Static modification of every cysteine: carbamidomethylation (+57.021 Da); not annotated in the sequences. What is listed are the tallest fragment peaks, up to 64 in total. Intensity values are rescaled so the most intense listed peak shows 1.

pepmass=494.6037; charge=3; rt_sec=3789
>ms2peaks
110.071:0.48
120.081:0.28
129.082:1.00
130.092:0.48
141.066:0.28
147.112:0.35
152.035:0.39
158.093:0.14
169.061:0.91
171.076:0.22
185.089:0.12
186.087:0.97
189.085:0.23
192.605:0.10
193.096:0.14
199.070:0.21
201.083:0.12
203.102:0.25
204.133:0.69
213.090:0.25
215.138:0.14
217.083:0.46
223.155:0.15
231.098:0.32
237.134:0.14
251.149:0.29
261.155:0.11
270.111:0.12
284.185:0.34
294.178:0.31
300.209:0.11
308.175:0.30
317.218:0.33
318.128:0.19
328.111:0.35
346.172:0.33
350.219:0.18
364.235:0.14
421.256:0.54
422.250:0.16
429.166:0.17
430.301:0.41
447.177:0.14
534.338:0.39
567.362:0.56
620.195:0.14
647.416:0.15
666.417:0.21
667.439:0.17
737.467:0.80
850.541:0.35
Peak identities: 147.112 -> y1 +K; 204.133 -> y2 +G; 317.218 -> y3 +I; 430.301 -> y4 +L; 567.362 -> y5 +H; 284.185 -> y5^2+; 737.467 -> y7 +AV; 850.541 -> y8 +I; 186.087 -> b2 +GQ; 169.061 -> b2-NH3; 270.111 -> b3-NH3; 158.093 -> a2; 189.085 -> int. TD-CO; 199.070 -> int. TD-H2O; 203.102 -> int. TE-CO; 217.083 -> int. TD; 223.155 -> int. HL-CO; 231.098 -> int. TE; 237.134 -> int. VH; 251.149 -> int. HL; 318.128 -> int. TDT; 350.219 -> int. VHL; 364.235 -> int. HLI; 421.256 -> int. IAVH; 110.071 -> H immonium
Top hit: GQTDTEIAVHLIGK (prob. 99%)
Mods: none
Precursor error: +0.5 ppm
Matched intensity: 59%
Bonds covered: 8 of 13
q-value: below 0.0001
From protein: Glutamine--fructose-6-phosphate aminotransferase [isomerizing] (glmS, Q97SQ9)
Position in protein: 119-132
Species: Streptococcus pneumoniae
Stretches of unproven order: G1-Q2, T3-E6, A8-V9

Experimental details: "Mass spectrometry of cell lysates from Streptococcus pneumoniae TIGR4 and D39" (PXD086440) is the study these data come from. Organisms in this study: Streptococcus pneumoniae TIGR4 and Streptococcus pneumoniae D39. Sample conditions: strain: D39; genotype: wild type; material: cell lysate; extract: size-exclusion fractions 4-5, >10 kDa, SDS-PAGE band. Protease used: trypsin. The instrument used was Q Exactive HF.